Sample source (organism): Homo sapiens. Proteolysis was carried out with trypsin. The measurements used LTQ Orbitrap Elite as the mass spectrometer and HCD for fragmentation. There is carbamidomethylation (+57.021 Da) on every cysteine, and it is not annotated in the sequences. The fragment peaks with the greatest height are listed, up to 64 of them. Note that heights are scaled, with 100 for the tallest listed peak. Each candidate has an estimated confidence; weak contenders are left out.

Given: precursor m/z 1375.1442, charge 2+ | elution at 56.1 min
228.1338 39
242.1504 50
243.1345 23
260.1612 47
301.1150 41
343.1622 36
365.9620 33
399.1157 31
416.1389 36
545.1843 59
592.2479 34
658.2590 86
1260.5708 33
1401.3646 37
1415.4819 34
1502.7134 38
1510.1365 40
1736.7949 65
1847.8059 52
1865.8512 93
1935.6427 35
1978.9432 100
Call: IDNADELLESFLEGFHDESTQVQL
Reliability: 90%
Alternatives: nothing close
Modifications: none
Calculated monoisotopic mass: 2748.2766 Da
Error: -1.0 ppm
Bond coverage: 8 of 23
Specificity: one end was not made by the enzyme
Order not fixed by the main ion series: I1-N3, A4-E6, S10-F11, L12-E13, G14-V22, Q23-L24
Fragment matches: y17 1978.9432 | y16 1865.8512 | b6 658.2590 | y15 1736.7949 | y2-H2O 242.1504 | y2 260.1612 | internal DNA 301.1150 | internal QV 228.1338 | y13 1502.7134 | internal DNAD 416.1389 | b3 343.1622 | y11 1260.5708 | y2-NH3 243.1345